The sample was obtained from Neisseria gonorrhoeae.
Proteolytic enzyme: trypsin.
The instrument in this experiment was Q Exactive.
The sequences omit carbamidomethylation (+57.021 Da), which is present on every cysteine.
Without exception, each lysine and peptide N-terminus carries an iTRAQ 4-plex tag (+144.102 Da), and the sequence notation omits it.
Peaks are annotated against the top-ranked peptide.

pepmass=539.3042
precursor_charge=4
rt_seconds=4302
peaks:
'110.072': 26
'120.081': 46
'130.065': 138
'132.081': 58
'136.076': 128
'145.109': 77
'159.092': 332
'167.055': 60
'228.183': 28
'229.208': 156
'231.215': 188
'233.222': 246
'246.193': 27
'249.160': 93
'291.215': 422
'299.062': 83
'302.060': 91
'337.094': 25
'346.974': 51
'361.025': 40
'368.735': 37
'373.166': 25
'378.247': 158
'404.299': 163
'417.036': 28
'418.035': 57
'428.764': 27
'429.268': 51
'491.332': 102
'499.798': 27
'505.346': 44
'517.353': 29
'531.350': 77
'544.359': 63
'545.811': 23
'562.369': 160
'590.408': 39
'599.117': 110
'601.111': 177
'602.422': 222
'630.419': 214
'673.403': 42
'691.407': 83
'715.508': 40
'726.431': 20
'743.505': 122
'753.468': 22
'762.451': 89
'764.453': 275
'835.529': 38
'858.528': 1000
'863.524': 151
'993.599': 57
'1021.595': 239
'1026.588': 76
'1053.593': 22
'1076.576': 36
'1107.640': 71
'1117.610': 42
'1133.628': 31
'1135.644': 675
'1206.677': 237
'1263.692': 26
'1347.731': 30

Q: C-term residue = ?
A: K (lysine).

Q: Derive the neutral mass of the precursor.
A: 2153.188 Da = 4 × (m/z − 1.00728).

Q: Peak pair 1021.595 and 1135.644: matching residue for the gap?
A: Spacing 114.049 -> asparagine (N), residue mass 114.043.

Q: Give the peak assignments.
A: 136.08 [Imm-Y], 145.11 [intact tag], 159.09 [Imm-W], 291.22 [y(1)+], 404.30 [y(2)+], 505.35 [y(3)+], 531.35 [b(2)+], 544.36 [y(4)-H2O+], 562.37 [y(4)+], 602.42 [a(3)+], 630.42 [b(3)+], 673.40 [y(5)-H2O+], 691.41 [y(5)+], 715.51 [a(4)+], 743.51 [b(4)+], 762.45 [y(6)+], 858.53 [b(5)+], 993.60 [a(6)+], 1021.60 [b(6)+], 1107.64 [a(7)+], 1117.61 [b(7)-H2O+], 1135.64 [b(7)+], 1206.68 [b(8)+]

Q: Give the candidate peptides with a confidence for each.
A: KNVLDYNAWAEGTLK (99%)

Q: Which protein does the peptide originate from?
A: Phosphate transporter (cysP, A0A1D3EY70), residues 207 to 221 (not unique: other genes encoding it, 1).

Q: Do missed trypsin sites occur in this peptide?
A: Total missed: 1 (after K1).

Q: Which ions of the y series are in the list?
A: y1, y2, y3, y4, y5 and y6.

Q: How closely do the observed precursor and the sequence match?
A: m/z calculated: 539.3034. Resulting error: +1.4 ppm.